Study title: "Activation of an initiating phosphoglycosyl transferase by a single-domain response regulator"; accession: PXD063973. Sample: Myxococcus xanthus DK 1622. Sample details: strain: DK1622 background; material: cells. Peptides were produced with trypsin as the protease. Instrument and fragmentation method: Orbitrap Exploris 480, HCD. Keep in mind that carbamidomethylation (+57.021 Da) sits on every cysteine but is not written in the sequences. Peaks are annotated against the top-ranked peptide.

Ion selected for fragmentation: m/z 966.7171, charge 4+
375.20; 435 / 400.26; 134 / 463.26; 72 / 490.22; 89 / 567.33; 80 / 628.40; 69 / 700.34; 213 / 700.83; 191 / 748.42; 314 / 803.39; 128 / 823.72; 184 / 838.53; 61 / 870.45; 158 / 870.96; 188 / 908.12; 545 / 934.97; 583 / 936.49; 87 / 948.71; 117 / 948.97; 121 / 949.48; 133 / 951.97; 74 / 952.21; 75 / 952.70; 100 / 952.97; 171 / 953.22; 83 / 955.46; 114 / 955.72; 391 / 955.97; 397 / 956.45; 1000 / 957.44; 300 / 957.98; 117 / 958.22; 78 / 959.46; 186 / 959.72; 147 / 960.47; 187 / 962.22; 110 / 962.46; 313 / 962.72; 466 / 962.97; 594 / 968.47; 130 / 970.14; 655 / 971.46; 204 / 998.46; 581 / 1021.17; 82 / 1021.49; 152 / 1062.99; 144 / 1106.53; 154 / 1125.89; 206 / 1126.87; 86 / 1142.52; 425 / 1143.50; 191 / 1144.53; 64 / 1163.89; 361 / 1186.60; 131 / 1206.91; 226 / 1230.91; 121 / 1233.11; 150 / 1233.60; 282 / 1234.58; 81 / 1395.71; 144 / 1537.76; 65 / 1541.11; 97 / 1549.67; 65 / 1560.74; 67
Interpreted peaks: 375.20 is y3, 490.22 is y4, 803.39 is y7, 1395.71 is y13, 870.45 is y16(2+), 934.97 is y17(2+), 1106.53 is y20(2+), 1233.11 is y23(2+), 908.12 is y25(3+), 970.14 is y27(3+), 956.45 is b10, 1142.52 is b12, 700.34 is b14(2+), 998.46 is b20(2+), 1062.99 is b21(2+), 823.72 is b24(3+), 1021.17 is b30(3+), 1163.89 is b34(3+), 1206.91 is b35(3+), 962.22 is precursor-H2O(4+), 962.46 is precursor-NH3(4+), 870.96 is y16(2+) M+1, 962.72 is precursor-NH3(4+) M+1, 962.97 is precursor-NH3(4+) M+2, 1233.60 is y23(2+) M+1
Peptide call: SREGGGPVTDGETRPGVPMDESTRPGVPIEALEDEAR (0.90)
Modifications: none | Molecular formula: C159H259N49O61S | Calculated monoisotopic mass: 3862.8392 Da | Precursor error: +0.0 ppm | Cleavages seen: 11 of 36 | Source protein: Serine/threonine protein kinase (MXAN_6570, Q1CY31) | Taxon: Myxococcus xanthus